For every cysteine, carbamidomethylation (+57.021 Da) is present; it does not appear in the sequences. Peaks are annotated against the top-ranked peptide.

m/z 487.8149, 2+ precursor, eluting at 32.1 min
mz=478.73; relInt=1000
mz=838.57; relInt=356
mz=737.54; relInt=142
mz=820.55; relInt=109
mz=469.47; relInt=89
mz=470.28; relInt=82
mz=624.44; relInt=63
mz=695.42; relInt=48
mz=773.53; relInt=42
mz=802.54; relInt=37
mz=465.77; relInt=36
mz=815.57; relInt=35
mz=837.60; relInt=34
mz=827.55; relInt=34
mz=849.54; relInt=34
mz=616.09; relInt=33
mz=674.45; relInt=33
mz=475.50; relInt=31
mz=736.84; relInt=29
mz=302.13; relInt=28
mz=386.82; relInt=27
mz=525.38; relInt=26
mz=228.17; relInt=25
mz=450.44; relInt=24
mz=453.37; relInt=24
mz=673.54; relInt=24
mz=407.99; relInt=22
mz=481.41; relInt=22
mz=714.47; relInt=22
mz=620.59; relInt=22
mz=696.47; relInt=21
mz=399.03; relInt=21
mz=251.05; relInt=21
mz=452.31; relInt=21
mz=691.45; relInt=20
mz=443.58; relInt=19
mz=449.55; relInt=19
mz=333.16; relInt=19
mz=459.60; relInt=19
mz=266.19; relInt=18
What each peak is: 525.38 y4, 624.44 y5, 737.54 y6, 838.57 y7, 450.44 b4, 691.45 b6, 820.55 b7, 266.19 y2-H2O, 673.54 b6-H2O, 674.45 b6-NH3, 802.54 b7-H2O, 478.73 precursor-H2O++
Interpretation: K(+8)TLVQIEK(+8), 0.99
Modifications: a heavy SILAC label on K1 and a heavy SILAC label on K8; Bond coverage: 6 of 7; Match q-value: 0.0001; Protein match: Uncharacterized protein (NWMN_1739, A0A0H3KDJ8); Taxon: Staphylococcus aureus; Measured neutral mass: 973.615 Da

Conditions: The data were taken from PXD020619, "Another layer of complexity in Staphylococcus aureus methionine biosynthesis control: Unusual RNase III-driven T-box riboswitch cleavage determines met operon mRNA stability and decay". Taxon: Staphylococcus aureus subsp. aureus str. Newman. Digest: trypsin. Fragmentation technique: CID. Fragment masses are of low resolution, good to about 0.5 m/z.